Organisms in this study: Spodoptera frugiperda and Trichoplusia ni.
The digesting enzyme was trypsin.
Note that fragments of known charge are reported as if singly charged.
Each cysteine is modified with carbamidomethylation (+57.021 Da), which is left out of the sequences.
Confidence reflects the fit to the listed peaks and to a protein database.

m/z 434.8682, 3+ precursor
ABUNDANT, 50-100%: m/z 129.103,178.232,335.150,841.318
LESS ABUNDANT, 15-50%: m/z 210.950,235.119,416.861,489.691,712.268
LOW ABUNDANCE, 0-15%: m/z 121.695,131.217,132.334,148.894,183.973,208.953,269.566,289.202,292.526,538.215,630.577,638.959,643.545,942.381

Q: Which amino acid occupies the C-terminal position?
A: Arginine, i.e. R.

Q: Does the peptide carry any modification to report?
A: No reportable modification.

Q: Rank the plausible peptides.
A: VKPHEFDDCR (prob. 0.99)

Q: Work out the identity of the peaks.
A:
y2: 335.150
y7 2+: 489.691
y8 2+: 538.215
y5: 712.268
y6: 841.318

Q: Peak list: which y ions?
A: y2, y5, y6, y7 and y8.

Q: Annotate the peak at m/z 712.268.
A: The peak at m/z 712.268 is y5: the last 5 residues (FDDCR), charge 1+.

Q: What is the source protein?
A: Ceramide transfer protein isoform X1 (LOC118266011, A0A9R0DQ01, Spodoptera frugiperda), residues 72 to 81 (other genes whose proteins hold it: 2).

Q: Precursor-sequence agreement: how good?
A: By calculation the m/z is 434.8680, which means an error of +0.4 ppm.